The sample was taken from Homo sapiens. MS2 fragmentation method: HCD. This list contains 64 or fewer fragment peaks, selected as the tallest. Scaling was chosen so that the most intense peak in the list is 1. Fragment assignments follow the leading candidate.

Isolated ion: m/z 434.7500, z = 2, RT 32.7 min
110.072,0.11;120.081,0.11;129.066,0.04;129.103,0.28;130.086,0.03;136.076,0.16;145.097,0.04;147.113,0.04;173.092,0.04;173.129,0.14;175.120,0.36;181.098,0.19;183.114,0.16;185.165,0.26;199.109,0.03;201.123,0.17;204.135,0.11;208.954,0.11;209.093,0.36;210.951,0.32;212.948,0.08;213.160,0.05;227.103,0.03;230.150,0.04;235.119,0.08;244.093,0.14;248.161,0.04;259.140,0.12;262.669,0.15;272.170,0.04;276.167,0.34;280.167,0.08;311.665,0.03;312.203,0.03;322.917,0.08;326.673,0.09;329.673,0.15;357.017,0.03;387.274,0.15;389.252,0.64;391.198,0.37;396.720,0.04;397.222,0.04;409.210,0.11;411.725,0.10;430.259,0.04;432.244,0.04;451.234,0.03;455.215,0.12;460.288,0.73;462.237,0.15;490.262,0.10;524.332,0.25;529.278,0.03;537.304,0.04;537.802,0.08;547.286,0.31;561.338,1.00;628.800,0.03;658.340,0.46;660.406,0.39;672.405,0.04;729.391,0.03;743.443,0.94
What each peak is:
* 175.120 = y1
* 276.167 = y2
* 389.252 = y3
* 460.288 = y4
* 561.338 = y5
* 660.406 = y6
* 209.093 = b2
* 409.210 = b4
* 259.140 = y2-NH3
* 272.170 = y5-H2O++
* 391.198 = b4-H2O
* 462.237 = b5-H2O
* 181.098 = a2
* 280.167 = a3
* 145.097 = TA-CO internal
* 173.092 = TA internal
* 173.129 = VT-CO internal
* 183.114 = VT-H2O internal
* 201.123 = VT internal
Peptide: (-17.03)-QPVTAITR
Certainty: 0.99
Elemental formula: C38H65N11O12
Precursor mass error: +4.6 ppm
Protein match: Smoothelin-like protein 2 (SMTNL2, Q2TAL5)
Position in protein: 195-202
Protein's organism: Homo sapiens
Precursor neutral mass: 867.485 Da